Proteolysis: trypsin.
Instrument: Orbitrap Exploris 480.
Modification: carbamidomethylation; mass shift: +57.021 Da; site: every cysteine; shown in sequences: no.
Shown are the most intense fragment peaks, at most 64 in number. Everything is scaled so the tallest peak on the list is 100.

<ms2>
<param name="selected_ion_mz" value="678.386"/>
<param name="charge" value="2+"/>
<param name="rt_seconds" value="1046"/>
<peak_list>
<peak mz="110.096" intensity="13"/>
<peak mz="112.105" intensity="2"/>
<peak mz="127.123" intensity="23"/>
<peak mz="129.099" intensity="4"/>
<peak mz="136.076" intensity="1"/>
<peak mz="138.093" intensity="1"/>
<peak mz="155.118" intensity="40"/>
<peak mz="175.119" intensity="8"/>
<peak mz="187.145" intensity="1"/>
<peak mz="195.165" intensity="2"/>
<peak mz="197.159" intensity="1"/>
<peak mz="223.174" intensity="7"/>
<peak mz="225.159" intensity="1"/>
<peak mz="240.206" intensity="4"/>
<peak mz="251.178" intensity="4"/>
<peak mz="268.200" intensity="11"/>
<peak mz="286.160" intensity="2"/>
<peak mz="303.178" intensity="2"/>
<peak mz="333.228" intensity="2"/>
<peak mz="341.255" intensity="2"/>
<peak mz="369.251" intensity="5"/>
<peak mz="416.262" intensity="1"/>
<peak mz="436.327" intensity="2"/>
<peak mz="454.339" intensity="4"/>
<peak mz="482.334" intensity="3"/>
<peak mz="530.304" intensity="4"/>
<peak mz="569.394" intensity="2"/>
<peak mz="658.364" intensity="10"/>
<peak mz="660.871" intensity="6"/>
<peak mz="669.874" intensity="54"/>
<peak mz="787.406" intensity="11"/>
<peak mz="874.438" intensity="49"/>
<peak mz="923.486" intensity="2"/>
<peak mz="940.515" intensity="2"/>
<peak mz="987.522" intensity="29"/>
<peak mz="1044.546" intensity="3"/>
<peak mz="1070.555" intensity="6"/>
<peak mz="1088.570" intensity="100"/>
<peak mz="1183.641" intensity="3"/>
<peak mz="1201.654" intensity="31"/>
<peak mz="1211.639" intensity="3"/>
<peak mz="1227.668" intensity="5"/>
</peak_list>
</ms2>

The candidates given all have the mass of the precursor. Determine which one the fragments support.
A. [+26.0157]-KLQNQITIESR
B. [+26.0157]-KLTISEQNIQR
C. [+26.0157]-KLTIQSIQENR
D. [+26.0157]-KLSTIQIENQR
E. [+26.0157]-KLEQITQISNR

Option B.

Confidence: 0.90
Explained peaks: 1088.570 [y9], 669.874 [precursor-NH3^2], 874.438 [y7], 155.118 [b1], 1201.654 [y10], 987.522 [y8], 127.123 [a1], 268.200 [b2], 787.406 [y6], 658.364 [y5], 175.119 [y1], 1070.555 [y9-H2O], 369.251 [b3], 454.339 [a4], 251.178 [b2-NH3], 240.206 [a2], 530.304 [y4], 1183.641 [y10-H2O], 482.334 [b4], 303.178 [y2], 940.515 [b8], 923.486 [b8-NH3], 341.255 [a3], 416.262 [y3]